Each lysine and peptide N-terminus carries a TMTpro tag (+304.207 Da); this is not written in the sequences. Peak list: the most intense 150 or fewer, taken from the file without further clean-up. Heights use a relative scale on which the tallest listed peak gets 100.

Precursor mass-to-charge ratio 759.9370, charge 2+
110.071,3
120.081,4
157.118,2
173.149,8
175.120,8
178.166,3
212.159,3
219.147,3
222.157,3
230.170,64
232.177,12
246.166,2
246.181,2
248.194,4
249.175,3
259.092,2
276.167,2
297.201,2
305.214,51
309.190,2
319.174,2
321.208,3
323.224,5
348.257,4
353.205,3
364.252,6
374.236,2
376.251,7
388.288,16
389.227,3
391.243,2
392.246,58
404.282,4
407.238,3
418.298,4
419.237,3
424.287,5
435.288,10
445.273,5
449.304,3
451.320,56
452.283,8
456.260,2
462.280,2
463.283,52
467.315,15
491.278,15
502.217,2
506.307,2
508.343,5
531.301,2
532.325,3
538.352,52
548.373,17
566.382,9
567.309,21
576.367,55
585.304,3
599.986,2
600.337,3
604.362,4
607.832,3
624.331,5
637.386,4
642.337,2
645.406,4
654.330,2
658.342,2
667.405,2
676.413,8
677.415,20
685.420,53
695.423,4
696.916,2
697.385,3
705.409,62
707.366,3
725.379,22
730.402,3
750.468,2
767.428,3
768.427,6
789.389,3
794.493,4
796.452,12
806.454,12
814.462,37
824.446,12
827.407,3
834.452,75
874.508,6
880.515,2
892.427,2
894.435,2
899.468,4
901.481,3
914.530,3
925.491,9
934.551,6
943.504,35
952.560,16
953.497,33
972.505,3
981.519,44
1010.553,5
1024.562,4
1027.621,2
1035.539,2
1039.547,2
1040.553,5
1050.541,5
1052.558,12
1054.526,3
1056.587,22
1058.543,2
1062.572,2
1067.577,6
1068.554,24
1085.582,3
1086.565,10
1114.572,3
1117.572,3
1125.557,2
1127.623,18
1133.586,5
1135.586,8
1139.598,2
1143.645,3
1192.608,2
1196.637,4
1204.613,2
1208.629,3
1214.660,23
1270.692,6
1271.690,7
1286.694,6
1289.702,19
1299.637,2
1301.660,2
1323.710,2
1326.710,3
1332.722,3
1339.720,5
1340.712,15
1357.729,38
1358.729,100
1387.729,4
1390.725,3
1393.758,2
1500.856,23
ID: SALEEFSK
Reliability: near certain
Could also be: none found
Chemical formula: C56[13C]14H113N11[15N]4O21 | Error: +0.5 ppm | Intensity explained: 49% | Bonds covered: 7 of 7 | Protein match: SWI/SNF complex subunit SMARCC2 (Smarcc2, Q6PDG5) | Position in protein: 695-702 | Order not fixed by the main ion series: none
Identified fragments:
- b_5, 834.452
- b_4, 705.409
- b_1, 392.246
- y_1, 451.320
- b_3, 576.367
- y_3, 685.420
- y_2, 538.352
- b_2, 463.283
- intact tag, 305.214
- b_6, 981.519
- y_4, 814.462
- y_5, 943.504
- b_7, 1068.554
- y_6, 1056.587
- a_4, 677.415
- y_7, 1127.623
- a_3, 548.373
- y_4-H2O, 796.452
- a_5, 806.454
- a_2, 435.288
- y_5-H2O, 925.491
- a_1, 364.252
- a_7, 1040.553
- b_2-H2O, 445.273
- b_7-H2O, 1050.541
- imm(F), 120.081
- int(EE), 259.092
- y_3-H2O, 667.405

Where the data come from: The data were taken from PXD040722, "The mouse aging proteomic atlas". The sample comes from Mus musculus. Proteolytic enzyme: trypsin. Instrument | Orbitrap Fusion Lumos.